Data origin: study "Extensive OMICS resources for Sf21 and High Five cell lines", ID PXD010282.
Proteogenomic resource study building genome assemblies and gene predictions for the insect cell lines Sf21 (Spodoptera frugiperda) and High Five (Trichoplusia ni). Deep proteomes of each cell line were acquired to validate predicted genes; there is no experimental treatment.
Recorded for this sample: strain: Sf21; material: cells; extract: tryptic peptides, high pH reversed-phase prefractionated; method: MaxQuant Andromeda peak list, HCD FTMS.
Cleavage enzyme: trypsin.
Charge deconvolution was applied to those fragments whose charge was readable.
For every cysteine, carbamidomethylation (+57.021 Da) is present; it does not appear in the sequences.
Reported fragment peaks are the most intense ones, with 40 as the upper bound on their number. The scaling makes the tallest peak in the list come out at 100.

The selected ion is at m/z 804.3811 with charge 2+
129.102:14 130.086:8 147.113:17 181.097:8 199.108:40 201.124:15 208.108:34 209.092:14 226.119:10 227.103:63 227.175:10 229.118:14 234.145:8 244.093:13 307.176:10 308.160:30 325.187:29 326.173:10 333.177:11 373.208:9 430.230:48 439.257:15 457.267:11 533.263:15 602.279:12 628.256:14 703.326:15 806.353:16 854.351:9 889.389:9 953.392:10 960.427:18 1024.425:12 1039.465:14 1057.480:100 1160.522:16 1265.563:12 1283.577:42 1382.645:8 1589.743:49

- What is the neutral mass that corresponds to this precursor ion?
  The calculation (m/z − 1.00728) × 2 returns 1606.748 Da.

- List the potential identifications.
  1) QPVPEPEQTGDGPEK, probability 99%

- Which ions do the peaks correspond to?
  129.102 (y1-H2O); 130.086 (y1-NH3); 147.113 (y1); 199.108 (internal PE-CO); 208.108 (b2-H2O); 209.092 (b2-NH3); 226.119 (b2); 227.103 (internal PE); 307.176 (b3-H2O); 308.160 (b3-NH3); 325.187 (b3); 326.173 (internal VPE); 373.208 (y3); 430.230 (y4); 602.279 (y6); 628.256 (internal PEQTGD); 703.326 (y7); 960.427 (y9); 1039.465 (y10-H2O); 1057.480 (y10); 1160.522 (b11-H2O); 1265.563 (y12-H2O); 1283.577 (y12); 1382.645 (y13)

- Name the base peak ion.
  Ion: y10. m/z: 1057.480. Corresponds to the last 10 residues (PEQTGDGPEK), charge 1+.

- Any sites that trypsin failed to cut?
  No missed cleavages.